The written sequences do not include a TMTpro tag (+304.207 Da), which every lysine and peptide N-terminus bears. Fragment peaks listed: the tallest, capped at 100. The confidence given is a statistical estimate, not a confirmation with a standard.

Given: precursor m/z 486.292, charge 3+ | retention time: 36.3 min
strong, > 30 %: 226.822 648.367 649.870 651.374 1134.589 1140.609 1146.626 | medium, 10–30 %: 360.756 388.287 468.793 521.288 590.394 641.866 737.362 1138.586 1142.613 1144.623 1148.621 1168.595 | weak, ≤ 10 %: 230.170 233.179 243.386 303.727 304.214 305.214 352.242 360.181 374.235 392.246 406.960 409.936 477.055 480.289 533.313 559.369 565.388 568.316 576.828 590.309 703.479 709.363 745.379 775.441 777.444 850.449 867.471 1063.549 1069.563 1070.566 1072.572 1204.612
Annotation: 304.214 [y2^2+ +KR] | 360.756 [y3^2+ +L] | 468.793 [y5^2+ +SE] | 533.313 [y6^2+ +E] | 392.246 [b1 +S] | 521.288 [b2 +E] | 737.362 [b4 +SE] | 850.449 [b5 +L] | 590.394 [y2-NH3] | 703.479 [y3-NH3] | 352.242 [y3-NH3^2+] | 590.309 [b3-H2O] | 709.363 [a4] | 480.289 [prec-H2O^3+] | 305.214 [intact tag]
Leading candidate: SESELKR
ID confidence: very high
PTMs: only the fixed ones
Molecular formula: C50[13C]14H111N13[15N]4O20
Theoretical neutral mass: 1455.8542 Da
Protein: Uncharacterized protein (Bd2697, Q6MJS2)
Position in protein: 337-343

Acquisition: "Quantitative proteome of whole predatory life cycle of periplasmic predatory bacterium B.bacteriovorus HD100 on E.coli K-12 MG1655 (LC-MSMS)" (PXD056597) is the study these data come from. organism=Bdellovibrio bacteriovorus HD100. Sample details: strain: HD100 and K-12 MG1655; material: cell pellet; genotype: wild type; medium: Ca/HEPES buffer. Digest: trypsin. Data acquired on Orbitrap Fusion Lumos.